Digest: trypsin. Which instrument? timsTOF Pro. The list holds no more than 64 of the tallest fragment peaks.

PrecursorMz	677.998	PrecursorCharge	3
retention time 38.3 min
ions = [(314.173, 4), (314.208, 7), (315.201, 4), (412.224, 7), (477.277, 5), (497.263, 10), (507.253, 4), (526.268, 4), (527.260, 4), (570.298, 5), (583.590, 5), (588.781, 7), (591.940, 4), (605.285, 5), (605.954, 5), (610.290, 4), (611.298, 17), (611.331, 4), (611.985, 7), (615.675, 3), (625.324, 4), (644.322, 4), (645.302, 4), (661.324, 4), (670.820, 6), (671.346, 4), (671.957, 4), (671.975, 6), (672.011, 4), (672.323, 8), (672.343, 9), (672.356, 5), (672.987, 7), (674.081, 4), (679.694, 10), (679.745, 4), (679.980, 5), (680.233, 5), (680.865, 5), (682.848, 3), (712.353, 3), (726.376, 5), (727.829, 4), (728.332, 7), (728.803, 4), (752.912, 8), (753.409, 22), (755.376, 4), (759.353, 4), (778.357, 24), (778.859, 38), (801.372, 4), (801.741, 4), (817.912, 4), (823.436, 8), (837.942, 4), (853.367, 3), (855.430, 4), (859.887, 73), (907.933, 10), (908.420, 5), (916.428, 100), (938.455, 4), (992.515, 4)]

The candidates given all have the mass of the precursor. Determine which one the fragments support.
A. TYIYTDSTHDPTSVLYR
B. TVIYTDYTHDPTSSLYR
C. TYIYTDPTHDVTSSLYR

TVIYTDYTHDPTSSLYR, listed as B.

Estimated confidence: very strong
Peaks accounted for: 916.43 [y15++], 859.89 [y14++], 778.86 [y13++ iso1], 778.36 [y13++], 907.93 [y15-NH3++], 672.32 [precursor-NH3+++], 823.44 [y7], 314.21 [b3], 728.33 [y12++ iso1], 412.22 [y7++], 588.78 [y10++], 477.28 [b4], 726.38 [y6], 605.29 [b10++], 938.46 [y8], 661.32 [y11-H2O++], 727.83 [y12++], 625.32 [y5]